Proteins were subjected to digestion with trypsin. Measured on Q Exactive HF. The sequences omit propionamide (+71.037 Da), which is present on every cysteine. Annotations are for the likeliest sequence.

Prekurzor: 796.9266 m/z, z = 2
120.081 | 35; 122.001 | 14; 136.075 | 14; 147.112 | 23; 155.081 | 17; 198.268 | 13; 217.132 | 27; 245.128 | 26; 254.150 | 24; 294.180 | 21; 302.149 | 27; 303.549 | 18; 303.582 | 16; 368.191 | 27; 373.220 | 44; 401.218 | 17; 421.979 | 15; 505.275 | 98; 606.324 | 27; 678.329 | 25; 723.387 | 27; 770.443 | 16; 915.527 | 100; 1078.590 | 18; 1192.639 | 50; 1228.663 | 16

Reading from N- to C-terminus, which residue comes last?
Lysine, written K.

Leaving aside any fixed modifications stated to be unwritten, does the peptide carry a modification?
The answer is no.

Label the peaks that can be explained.
y8 915.527
y4 505.275
y10 1192.639
a4 373.220
F immonium 120.081
int PGVN 368.191
b3 302.149
y13^2 723.387
y5 606.324
a2 217.132
b2 245.128
b6 678.329
int PGV 254.150
y1 147.112
y2 294.180
y9 1078.590
int PG 155.081
b4 401.218
Y immonium 136.075

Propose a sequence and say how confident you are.
FPGVNYPVLTPNFK
Match probability: 0.99

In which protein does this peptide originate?
Hydroxymethylglutaryl-CoA lyase, mitochondrial (HMGCL, Q29448), residues 98 to 111.